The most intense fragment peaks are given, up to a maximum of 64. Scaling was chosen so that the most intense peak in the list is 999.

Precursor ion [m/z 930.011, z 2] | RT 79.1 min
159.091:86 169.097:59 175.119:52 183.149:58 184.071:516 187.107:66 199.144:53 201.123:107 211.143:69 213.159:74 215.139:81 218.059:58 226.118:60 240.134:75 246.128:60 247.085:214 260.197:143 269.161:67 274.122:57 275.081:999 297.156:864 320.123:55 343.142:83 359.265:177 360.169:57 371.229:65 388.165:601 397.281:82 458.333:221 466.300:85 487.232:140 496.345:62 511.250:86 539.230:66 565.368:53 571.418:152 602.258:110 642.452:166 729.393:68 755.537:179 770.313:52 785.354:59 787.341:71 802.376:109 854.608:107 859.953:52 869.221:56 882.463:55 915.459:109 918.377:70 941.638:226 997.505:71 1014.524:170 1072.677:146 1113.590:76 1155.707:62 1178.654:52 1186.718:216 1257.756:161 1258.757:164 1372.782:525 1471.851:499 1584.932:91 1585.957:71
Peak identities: y2 at 260.20, y3 at 359.27, y4 at 458.33, y5 at 571.42, y6 at 642.45, y7 at 755.54, y8 at 854.61, y9 at 941.64, y10 at 1072.68, y11 at 1186.72, y12 at 1257.76, y13 at 1372.78, y14 at 1471.85, y15 at 1584.93, b2 at 275.08, b3 at 388.17, b4 at 487.23, b5 at 602.26, b7 at 787.34, b8 at 918.38, b7-NH3 at 770.31, a2 at 247.09, a3 at 360.17, int(SV-H2O) at 169.10, int(SV) at 187.11, int(VV) at 199.14, int(IV) at 213.16, int(C[Carbamidomethyl]I-CO) at 246.13, int(C[Carbamidomethyl]I) at 274.12, int(SVLA) at 371.23, int(VLAL) at 397.28, y12 isotope at 1258.76
Proposed peptides:
1. [Carbamidomethyl]-GC[Carbamidomethyl]IVDANMSVLALVVLK - high
PTMs: carbamidomethylation on the N-terminus and carbamidomethylation on C2 | Molecular formula: C81H143N21O24S2 | Matched intensity: 63% | Bonds covered: 14 of 16 | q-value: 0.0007 | Precursor neutral mass: 1858.007 Da | Order not shown by the fragments: G1-C2, L16-K17

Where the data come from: This one is from Drosophila melanogaster. Experimental condition: material: ovary; genotype: transgenic Zucchini-TurboID; treatment: bait: Zucchini-TurboID; extract: streptavidin-enriched biotinylated peptides. Proteins were cut into peptides with trypsin. Fragmentation by HCD; spectra measured on Orbitrap Eclipse.